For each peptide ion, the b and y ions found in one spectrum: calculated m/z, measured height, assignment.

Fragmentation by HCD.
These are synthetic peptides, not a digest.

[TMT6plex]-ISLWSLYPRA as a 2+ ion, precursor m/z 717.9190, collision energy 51
```text
246.156 -> I=0.03 (y2)
343.209 -> I=0.23 (y3)
343.254 -> I=0.73 (b1)
430.286 -> I=1.00 (b2)
506.272 -> I=0.12 (y4)
543.370 -> I=0.69 (b3)
706.388 -> I=0.05 (y6)
729.450 -> I=0.27 (b4)
816.482 -> I=0.21 (b5)
```

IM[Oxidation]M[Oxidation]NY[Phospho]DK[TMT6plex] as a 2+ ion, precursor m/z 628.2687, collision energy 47
```text
261.127 -> I=0.14 (b2)
376.276 -> I=1.00 (y1)
491.303 -> I=0.53 (y2)
734.332 -> I=0.28 (y3)
848.375 -> I=0.22 (y4)
```

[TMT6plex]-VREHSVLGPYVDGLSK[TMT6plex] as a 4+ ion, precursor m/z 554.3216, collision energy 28
```text
232.158 -> I=0.01 (y2^2)
288.700 -> I=0.01 (y3^2)
369.887 -> I=0.02 (b8^3)
376.276 -> I=0.17 (y1)
402.238 -> I=0.02 (b9^3)
419.740 -> I=0.03 (b5^2)
463.308 -> I=0.54 (y2)
469.274 -> I=0.05 (b6^2)
525.817 -> I=0.07 (b7^2)
527.958 -> I=0.01 (b12^3)
554.316 -> I=1.00 (y8^2)
576.392 -> I=0.04 (y3)
602.854 -> I=0.06 (b9^2)
613.670 -> I=0.01 (b15^3)
633.413 -> I=0.09 (y4)
684.385 -> I=0.54 (b10^2)
733.919 -> I=0.06 (b11^2)
748.440 -> I=0.10 (y5)
751.441 -> I=0.01 (b4)
791.433 -> I=0.10 (b12^2)
819.944 -> I=0.23 (b13^2)
847.509 -> I=0.01 (y6)
876.486 -> I=0.01 (b14^2)
937.542 -> I=0.02 (b6)
1050.626 -> I=0.02 (b7)
1107.647 -> I=0.02 (b8)
```

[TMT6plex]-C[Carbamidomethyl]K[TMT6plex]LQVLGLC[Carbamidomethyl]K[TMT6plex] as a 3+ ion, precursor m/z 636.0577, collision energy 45
```text
374.233 -> I=0.19 (b2^2)
376.276 -> I=0.64 (y1)
390.201 -> I=0.19 (b1)
430.775 -> I=0.30 (b3^2)
494.804 -> I=1.00 (b4^2)
536.306 -> I=0.40 (y2)
544.339 -> I=0.24 (b5^2)
600.881 -> I=0.09 (b6^2)
629.391 -> I=0.12 (b7^2)
649.390 -> I=0.13 (y3)
706.412 -> I=0.50 (y4)
747.459 -> I=0.13 (b2)
819.496 -> I=0.28 (y5)
860.543 -> I=0.13 (b3)
918.564 -> I=0.10 (y6)
988.601 -> I=0.18 (b4)
1046.623 -> I=0.08 (y7)
1087.670 -> I=0.05 (b5)
1159.707 -> I=0.03 (y8)
1257.775 -> I=0.03 (b7)
```

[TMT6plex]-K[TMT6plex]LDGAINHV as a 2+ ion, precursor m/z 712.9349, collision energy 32
```text
255.145 -> I=0.68 (y2)
369.188 -> I=0.32 (y3)
436.784 -> I=0.04 (b4^2)
472.302 -> I=0.22 (b5^2)
482.272 -> I=0.04 (y4)
528.845 -> I=0.24 (b6^2)
585.866 -> I=1.00 (b7^2)
587.428 -> I=0.10 (b1)
610.331 -> I=0.28 (y6)
654.395 -> I=0.98 (b8^2)
700.512 -> I=0.06 (b2)
815.539 -> I=0.61 (b3)
838.442 -> I=0.03 (y8)
872.561 -> I=0.07 (b4)
943.598 -> I=0.30 (b5)
1056.682 -> I=0.32 (b6)
1170.725 -> I=0.57 (b7)
```

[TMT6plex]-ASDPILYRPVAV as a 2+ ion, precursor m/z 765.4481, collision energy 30
```text
301.207 -> I=0.09 (b1)
385.245 -> I=0.05 (y4)
388.239 -> I=0.04 (b2)
503.266 -> I=1.00 (b3)
541.346 -> I=0.02 (y5)
573.329 -> I=0.20 (b8^2)
600.319 -> I=0.01 (b4)
671.390 -> I=0.02 (b10^2)
704.409 -> I=0.02 (y6)
706.909 -> I=0.06 (b11^2)
713.403 -> I=0.06 (b5)
817.493 -> I=0.02 (y7)
826.487 -> I=0.06 (b6)
989.551 -> I=0.02 (b7)
1027.630 -> I=0.45 (y9)
1142.657 -> I=0.01 (y10)
1229.689 -> I=0.03 (y11)
```

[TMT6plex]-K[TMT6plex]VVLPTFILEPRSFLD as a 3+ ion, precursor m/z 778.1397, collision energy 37
```text
247.129 -> I=0.01 (y2)
294.218 -> I=0.10 (b1^2)
343.752 -> I=0.38 (b2^2)
393.286 -> I=1.00 (b3^2)
449.828 -> I=0.67 (b4^2)
498.355 -> I=0.05 (b5^2)
548.878 -> I=0.28 (b6^2)
587.428 -> I=0.08 (b1)
622.413 -> I=0.24 (b7^2)
678.955 -> I=0.12 (b8^2)
686.497 -> I=0.08 (b2)
734.383 -> I=0.45 (y6)
735.497 -> I=0.02 (b9^2)
785.565 -> I=0.15 (b3)
800.018 -> I=0.03 (b10^2)
863.426 -> I=0.06 (y7)
898.649 -> I=0.14 (b4)
976.510 -> I=0.16 (y8)
1089.594 -> I=0.10 (y9)
1096.749 -> I=0.02 (b6)
1236.662 -> I=0.07 (y10)
1243.818 -> I=0.02 (b7)
1337.710 -> I=0.04 (y11)
1434.763 -> I=0.14 (y12)
1547.847 -> I=0.02 (y13)
```

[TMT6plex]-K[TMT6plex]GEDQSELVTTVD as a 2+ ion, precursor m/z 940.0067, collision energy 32
```text
233.113 -> I=0.09 (y2)
334.161 -> I=0.01 (y3)
435.209 -> I=0.02 (y4)
552.308 -> I=0.08 (b6^2)
587.428 -> I=0.05 (b1)
616.830 -> I=0.91 (b7^2)
673.372 -> I=1.00 (b8^2)
722.906 -> I=0.57 (b9^2)
773.430 -> I=0.13 (b10^2)
823.954 -> I=0.04 (b11^2)
873.488 -> I=0.01 (b12^2)
888.519 -> I=0.07 (b4)
1016.578 -> I=0.02 (b5)
1103.610 -> I=0.01 (b6)
1232.652 -> I=0.06 (b7)
1345.736 -> I=0.04 (b8)
1444.805 -> I=0.03 (b9)
```

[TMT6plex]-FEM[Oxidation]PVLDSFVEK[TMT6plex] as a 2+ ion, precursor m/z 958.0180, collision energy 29
```text
376.276 -> I=0.51 (y1)
377.239 -> I=0.29 (b1)
505.318 -> I=0.33 (y2)
506.281 -> I=0.62 (b2)
604.387 -> I=0.11 (y3)
631.863 -> I=0.03 (y9^2)
653.317 -> I=0.62 (b3)
705.381 -> I=0.03 (y10^2)
751.455 -> I=0.13 (y4)
838.487 -> I=1.00 (y5)
849.438 -> I=0.15 (b5)
953.514 -> I=0.31 (y6)
962.522 -> I=0.14 (b6)
1066.598 -> I=0.24 (y7)
1077.549 -> I=0.43 (b7)
1165.667 -> I=0.05 (y8)
1262.719 -> I=0.72 (y9)
1311.649 -> I=0.03 (b9)
1409.755 -> I=0.16 (y10)
1410.718 -> I=0.16 (b10)
1538.797 -> I=0.14 (y11)
1539.760 -> I=0.17 (b11)
```